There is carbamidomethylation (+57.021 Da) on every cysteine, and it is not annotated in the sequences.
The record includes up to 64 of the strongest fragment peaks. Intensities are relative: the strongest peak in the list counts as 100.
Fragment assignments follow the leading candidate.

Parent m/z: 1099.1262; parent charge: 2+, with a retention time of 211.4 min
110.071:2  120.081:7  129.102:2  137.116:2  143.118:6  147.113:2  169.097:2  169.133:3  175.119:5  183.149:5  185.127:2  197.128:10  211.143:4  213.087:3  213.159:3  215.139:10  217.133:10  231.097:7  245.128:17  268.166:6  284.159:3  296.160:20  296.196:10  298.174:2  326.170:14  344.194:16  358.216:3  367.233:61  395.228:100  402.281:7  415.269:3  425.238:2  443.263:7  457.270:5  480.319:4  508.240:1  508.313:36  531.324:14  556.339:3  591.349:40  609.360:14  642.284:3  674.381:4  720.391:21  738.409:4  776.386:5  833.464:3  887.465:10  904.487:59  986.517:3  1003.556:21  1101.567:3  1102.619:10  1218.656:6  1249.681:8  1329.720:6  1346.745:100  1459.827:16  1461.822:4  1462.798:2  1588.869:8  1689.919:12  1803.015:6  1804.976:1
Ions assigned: {"y1": 147.11, "y3": 402.28, "y4": 531.32, "y7": 904.49, "y8": 1003.56, "y9": 1102.62, "y10": 1249.68, "y11": 1346.75, "y12": 1459.83, "y13": 1588.87, "y14": 1689.92, "y15": 1803.02, "b3": 296.16, "b4": 395.23, "b5": 508.31, "b6": 609.36, "b7": 738.41, "y1-H2O": 129.10, "y7-NH3": 887.47, "y11-NH3": 1329.72, "b6-H2O": 591.35, "b7-H2O": 720.39, "a2": 197.13, "a3": 268.17, "a4": 367.23, "a5": 480.32, "internal-LP-CO": 183.15, "internal-LA": 185.13, "internal-LP": 211.14, "internal-TE-H2O": 213.09, "internal-VL": 213.16, "internal-LT": 215.14, "internal-PF-CO": 217.13, "internal-TE": 231.10, "internal-PF": 245.13, "internal-VVP": 296.20, "internal-PFV": 344.19, "internal-PFVV": 443.26, "immonium F": 120.08}
Ranked matches:
#1 [-17.0265]-QLAVLTELPFVVPFEERVK, probability 99%
Mods: cyclisation to pyroglutamate on the N-terminus; Chemical formula: C105H165N23O28; Monoisotopic mass: 2196.2194 Da; Error: +8.4 ppm; Backbone bonds with an ion: 13 of 18; From protein: Ubiquitin-protein ligase E3C (UBE3C, Q15386); Species: Homo sapiens; Stretches of unproven order: Q1-A3, P13-E15, R17-V18

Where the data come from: Biological source: Homo sapiens. Experimental condition: material: breast tumour tissue (FFPE) spiked with super-SILAC mix. The protein sample was treated with trypsin for digestion. Ions fragmented via HCD.